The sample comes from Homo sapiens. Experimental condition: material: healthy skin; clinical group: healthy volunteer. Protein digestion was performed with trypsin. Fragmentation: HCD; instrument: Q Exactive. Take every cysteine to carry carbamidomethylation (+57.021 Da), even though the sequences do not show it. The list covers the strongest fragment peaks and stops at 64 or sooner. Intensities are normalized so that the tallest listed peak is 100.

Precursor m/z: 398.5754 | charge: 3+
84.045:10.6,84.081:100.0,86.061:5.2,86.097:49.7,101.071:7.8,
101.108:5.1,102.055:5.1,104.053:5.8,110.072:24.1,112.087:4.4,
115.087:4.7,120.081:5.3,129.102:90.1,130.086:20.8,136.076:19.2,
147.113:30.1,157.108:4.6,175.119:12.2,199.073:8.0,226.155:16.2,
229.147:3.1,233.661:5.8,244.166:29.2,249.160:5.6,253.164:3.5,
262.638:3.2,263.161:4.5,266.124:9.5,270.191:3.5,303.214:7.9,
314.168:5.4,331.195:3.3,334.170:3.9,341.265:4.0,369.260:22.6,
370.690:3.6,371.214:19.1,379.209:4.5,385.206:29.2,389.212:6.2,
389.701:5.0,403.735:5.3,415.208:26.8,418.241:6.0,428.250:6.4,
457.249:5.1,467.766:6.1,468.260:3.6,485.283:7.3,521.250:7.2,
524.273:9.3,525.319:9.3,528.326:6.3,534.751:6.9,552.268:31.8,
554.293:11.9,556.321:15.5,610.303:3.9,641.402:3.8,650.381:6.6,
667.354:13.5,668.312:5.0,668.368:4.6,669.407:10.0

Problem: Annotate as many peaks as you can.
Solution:
ion	m/z
y1 +K	147.113
y4 +HQL	525.319
y4^2	263.161
b2 +IR	270.191
b4 +SQ	485.283
b5 +A	556.321
b6 +I	669.407
b7^2 +H	403.735
b8^2 +Q	467.766
y1-H2O	129.102
y1-NH3	130.086
b2-NH3	253.164
b4-NH3	468.260
a5	528.326
internal IHQ	379.209
immonium Q-NH3	84.045
immonium K-NH3	84.081
immonium L/I	86.097
immonium Q	101.071
immonium K	101.108
immonium H	110.072
immonium R-NH3	112.087

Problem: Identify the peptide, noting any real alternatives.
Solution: IRSQAIHQLK
Assignment confidence: confident

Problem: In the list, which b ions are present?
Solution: b2, b4, b5, b6, b7 and b8.

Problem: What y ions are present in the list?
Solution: y1 and y4.

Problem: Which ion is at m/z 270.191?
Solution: m/z 270.191: b2, the first 2 residues (IR), charge 1+.